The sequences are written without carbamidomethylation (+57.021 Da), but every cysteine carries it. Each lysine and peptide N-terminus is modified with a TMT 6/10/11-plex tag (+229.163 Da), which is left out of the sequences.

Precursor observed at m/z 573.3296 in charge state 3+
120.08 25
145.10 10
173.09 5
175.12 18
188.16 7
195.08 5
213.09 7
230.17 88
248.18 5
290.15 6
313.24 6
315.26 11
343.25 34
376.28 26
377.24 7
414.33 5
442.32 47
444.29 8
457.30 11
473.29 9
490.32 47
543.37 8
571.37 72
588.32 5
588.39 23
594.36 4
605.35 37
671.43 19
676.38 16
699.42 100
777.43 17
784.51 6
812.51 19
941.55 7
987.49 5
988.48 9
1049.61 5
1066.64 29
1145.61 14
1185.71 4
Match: LVEQLESAENK (99%)
Error: +0.4 ppm; Observed mass: 1716.967 Da; Residues the ladder does not order: S7-E9
Annotation: 376.28: y1, 490.32: y2, 777.43: y5, 343.25: b1, 442.32: b2, 571.37: b3, 699.42: b4, 812.51: b5, 941.55: b6, 473.29: y2-NH3, 315.26: a1, 414.33: a2, 543.37: a3, 671.43: a4, 784.51: a5, 230.17: whole tag

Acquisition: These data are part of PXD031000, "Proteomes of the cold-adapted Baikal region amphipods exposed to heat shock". Conditions of this sample: organism: Eulimnogammarus verrucosus; material: whole body; mixed conditions: heat shock (24.6 °C, 24 h), control 6 °C before and after exposition, pooled reference. Protease used: trypsin. Spectrometer: Q Exactive. Where isotope peaks gave a fragment's charge, it was converted to its singly charged m/z.